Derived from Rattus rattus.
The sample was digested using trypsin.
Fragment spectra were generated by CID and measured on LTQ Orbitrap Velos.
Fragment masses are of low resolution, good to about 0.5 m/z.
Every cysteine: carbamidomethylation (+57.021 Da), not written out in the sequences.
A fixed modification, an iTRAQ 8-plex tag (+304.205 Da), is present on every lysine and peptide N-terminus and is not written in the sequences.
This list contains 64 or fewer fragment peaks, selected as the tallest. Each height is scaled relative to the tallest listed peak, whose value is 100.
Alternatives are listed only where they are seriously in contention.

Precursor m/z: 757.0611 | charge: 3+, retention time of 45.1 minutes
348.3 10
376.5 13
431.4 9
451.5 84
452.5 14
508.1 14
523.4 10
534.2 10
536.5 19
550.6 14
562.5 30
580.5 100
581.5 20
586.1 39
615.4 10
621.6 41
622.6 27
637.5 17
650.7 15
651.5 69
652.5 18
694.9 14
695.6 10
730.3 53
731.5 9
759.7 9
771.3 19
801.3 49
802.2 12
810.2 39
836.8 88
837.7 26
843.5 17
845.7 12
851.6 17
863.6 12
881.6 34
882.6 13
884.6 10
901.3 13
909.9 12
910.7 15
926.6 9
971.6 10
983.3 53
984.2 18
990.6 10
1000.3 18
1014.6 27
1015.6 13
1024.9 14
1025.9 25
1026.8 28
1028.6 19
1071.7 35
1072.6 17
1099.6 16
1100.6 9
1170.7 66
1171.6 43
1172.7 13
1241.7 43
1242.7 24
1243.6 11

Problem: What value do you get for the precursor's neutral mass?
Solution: 2268.161 Da, obtained as 3 × (m/z − 1.00728).

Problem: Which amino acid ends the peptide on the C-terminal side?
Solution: K, lysine.

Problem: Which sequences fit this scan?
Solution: AFVDNYGVAM[Oxidation]ETAEK (confident)

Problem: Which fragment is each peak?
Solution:
580.5  y2
836.8  b13-H2O²⁺
451.5  y1
651.5  y3
1170.7  b8
801.3  b12-H2O²⁺
1171.6  b8 M+1
1241.7  b9
621.6  b9²⁺
586.1  b8²⁺
810.2  b12²⁺
1071.7  b7
881.6  y5
562.5  y2-H2O
1014.6  b6
1242.7  b9 M+1
581.5  y2 M+1
1028.6  y6
536.5  b7²⁺
652.5  y3 M+1
851.6  b5
1072.6  b7 M+1
1099.6  y7
550.6  y7²⁺
452.5  y1 M+1
1015.6  b6 M+1
376.5  b1
882.6  y5 M+1
845.7  b13²⁺
863.6  y5-H2O
523.4  b2
348.3  a1
759.7  b11²⁺
1100.6  y7 M+1

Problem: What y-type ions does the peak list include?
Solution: y1, y2, y3, y5, y6 and y7.

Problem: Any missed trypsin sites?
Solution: No, none.

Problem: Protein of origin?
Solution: Breakpoint cluster region protein (Bcr, F1LXF1, Rattus norvegicus), residues 592 to 606.